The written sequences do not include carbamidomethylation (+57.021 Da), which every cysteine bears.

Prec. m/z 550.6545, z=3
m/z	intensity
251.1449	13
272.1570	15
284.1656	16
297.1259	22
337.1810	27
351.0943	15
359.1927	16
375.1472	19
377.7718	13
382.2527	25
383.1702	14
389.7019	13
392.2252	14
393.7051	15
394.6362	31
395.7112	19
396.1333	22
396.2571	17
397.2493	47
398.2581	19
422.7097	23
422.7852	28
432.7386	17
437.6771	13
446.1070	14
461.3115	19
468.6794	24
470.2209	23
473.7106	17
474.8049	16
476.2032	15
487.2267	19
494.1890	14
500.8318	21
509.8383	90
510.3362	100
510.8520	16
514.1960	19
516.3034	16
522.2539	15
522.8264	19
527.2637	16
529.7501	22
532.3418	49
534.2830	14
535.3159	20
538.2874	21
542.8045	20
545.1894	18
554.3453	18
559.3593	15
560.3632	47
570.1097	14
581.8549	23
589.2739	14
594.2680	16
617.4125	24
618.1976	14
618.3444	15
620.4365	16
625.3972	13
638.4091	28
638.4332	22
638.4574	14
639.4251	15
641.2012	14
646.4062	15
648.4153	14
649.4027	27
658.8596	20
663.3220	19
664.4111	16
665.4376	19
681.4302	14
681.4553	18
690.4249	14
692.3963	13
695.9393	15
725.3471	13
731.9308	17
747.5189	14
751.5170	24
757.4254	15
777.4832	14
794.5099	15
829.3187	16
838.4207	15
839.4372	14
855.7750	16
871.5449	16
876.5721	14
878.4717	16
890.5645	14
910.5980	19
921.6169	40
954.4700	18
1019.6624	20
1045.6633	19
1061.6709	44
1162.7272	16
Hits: unknown

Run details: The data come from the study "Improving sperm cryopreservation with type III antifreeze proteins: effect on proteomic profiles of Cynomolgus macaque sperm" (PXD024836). The sample: organism: Macaca fascicularis; material: sperm. Enzymatic digestion was performed using trypsin. The mass spectrometer used for acquisition was timsTOF Pro.